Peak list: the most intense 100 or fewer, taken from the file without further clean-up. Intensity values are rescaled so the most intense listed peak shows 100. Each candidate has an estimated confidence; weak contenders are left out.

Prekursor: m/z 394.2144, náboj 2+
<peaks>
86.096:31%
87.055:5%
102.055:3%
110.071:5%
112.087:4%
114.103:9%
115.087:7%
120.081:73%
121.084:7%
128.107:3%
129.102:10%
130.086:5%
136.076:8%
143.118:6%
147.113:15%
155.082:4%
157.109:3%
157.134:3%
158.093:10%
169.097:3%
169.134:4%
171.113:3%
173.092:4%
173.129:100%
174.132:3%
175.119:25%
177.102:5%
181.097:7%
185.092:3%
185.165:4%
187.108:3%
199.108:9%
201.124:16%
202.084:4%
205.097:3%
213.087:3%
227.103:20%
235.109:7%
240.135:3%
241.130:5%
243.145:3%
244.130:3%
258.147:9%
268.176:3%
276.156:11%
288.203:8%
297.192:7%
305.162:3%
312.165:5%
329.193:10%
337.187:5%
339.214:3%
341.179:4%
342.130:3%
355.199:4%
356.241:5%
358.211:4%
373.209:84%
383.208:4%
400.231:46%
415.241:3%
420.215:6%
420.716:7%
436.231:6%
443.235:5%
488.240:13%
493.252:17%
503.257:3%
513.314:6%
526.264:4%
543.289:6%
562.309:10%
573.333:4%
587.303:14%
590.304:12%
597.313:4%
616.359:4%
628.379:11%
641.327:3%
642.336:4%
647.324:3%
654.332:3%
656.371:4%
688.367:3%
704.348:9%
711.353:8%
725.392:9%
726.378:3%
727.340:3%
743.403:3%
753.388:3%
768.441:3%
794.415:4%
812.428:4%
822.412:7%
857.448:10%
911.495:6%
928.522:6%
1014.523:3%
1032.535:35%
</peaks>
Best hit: SLVDPEK (confident, 99%)
Calculated mass: 786.4123 Da
Share of listed intensity explained: 34%
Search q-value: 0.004
Protein match: Signal recognition particle subunit SRP72 (Srp72, F8VQC1)
Protein's organism: Mus musculus
Cleavage: one end was not made by the enzyme
Residues whose order the peaks leave open: S1-L2
Marked peaks:
| m/z | ion |
|---|---|
| 173.129 | a2 |
| 373.209 | y3 |
| 86.096 | imm. L/I |
| 201.124 | b2 |
| 147.113 | y1 |
| 587.303 | y5 |
| 488.240 | y4 |
| 276.156 | y2 |
| 129.102 | y1-H2O |
| 258.147 | y2-H2O |
| 130.086 | y1-NH3 |
| 355.199 | y3-H2O |
| 342.130 | internal DPE |
| 174.132 | a2 13C |
| 102.055 | imm. E |

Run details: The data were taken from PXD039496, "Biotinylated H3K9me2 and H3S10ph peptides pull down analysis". The sample under study is from Mus musculus. The sample: strain: EGFP-SSC cell line; material: spermatogonial stem cell lysate; time: 48 h differentiation co-culture; extract: biotin-streptavidin peptide pull-down, on-bead digest. The proteins underwent trypsin digestion. These spectra were measured on Orbitrap Fusion Lumos. Fragments with a clear isotope pattern were recalculated as singly charged ions.